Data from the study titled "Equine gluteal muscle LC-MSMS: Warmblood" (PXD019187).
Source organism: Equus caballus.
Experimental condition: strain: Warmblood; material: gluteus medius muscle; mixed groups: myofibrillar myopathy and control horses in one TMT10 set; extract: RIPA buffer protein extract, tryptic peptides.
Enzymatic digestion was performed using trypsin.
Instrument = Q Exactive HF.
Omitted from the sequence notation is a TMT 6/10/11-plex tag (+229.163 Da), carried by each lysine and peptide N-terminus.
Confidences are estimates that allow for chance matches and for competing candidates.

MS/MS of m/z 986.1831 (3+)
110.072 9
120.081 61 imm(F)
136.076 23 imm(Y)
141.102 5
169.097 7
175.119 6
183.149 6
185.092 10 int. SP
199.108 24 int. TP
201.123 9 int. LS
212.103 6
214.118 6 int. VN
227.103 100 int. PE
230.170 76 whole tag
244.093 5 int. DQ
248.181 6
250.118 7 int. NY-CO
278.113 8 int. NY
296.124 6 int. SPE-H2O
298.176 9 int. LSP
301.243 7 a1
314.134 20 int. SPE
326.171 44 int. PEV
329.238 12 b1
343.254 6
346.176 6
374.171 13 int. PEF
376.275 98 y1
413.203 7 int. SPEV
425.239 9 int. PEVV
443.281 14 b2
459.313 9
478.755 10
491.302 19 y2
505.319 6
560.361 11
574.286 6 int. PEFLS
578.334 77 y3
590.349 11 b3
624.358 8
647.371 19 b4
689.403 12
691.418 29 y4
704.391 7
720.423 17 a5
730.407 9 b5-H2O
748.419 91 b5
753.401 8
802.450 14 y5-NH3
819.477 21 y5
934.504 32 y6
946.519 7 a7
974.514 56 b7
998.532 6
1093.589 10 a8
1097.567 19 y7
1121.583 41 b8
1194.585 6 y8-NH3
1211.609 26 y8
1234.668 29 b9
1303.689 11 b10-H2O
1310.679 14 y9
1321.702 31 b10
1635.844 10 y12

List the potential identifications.
VNFGTPEFLSPEVVNYDQISDK - very strong

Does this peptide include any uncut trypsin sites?
No missed sites.

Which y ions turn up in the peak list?
y1, y2, y3, y4, y5, y6, y7, y8, y9 and y12.